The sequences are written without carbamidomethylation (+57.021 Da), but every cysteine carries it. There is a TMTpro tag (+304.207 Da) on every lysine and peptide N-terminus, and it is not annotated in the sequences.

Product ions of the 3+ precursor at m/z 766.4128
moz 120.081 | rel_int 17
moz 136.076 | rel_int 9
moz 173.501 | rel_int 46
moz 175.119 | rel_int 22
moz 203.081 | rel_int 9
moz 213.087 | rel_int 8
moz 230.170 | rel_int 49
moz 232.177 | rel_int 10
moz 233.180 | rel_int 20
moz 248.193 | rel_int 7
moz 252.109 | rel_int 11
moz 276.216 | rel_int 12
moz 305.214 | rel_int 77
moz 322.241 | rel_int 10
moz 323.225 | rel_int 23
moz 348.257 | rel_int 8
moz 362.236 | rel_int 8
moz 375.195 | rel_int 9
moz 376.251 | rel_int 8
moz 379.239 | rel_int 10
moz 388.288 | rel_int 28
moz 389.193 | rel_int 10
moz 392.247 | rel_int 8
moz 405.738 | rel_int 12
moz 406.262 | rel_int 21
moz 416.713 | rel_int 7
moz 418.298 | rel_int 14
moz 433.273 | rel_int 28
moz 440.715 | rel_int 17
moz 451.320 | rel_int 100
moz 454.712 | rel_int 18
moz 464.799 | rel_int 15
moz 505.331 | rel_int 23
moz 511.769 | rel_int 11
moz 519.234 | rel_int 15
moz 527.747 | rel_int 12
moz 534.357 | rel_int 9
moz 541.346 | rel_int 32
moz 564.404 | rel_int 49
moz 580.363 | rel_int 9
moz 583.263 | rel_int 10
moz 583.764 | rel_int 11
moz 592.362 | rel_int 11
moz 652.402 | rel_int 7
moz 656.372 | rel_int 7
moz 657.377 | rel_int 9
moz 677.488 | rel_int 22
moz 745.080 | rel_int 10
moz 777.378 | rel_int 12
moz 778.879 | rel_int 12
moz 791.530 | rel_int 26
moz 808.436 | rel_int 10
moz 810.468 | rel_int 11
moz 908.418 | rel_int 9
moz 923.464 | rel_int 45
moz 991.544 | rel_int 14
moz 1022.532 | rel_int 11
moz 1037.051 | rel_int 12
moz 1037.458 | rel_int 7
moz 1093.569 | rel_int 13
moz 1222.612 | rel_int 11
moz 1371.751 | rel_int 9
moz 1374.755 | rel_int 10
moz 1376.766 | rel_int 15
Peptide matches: {"TVSSEDVAEM(ox)HNILK": "99%"}
Modifications: oxidation on M10
Molecular formula: C86[13C]14H167N21[15N]4O33S
Theoretical neutral mass: 2296.2230 Da
Precursor error: -2.8 ppm
Share of listed intensity explained: 40%
Bonds covered: 13 of 14
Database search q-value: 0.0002
From protein: Phosphatidylinositol 5-phosphate 4-kinase type-2 beta (Pip4k2b, O88377)
Protein positions: 151-165
Precursor neutral mass: 2296.217 Da
Order not shown by the fragments: S4-E5
Fragment assignments:
451.32 y1+
564.40 y2+
677.49 y3+
791.53 y4+
464.80 y5++
406.26 b1+
505.33 b2+
592.36 b3+
808.44 b5+
923.46 b6+
1022.53 b7+
1093.57 b8+
1222.61 b9+
745.08 parent-CH4SO+++
305.21 intact tag

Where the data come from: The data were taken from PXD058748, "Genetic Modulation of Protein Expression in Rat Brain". Species sampled: Rattus norvegicus. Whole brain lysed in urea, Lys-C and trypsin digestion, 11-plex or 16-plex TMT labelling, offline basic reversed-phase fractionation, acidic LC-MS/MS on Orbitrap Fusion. Conditions of this sample: material: whole brain. The protein sample was treated with trypsin for digestion. These are HCD spectra acquired on Orbitrap Fusion.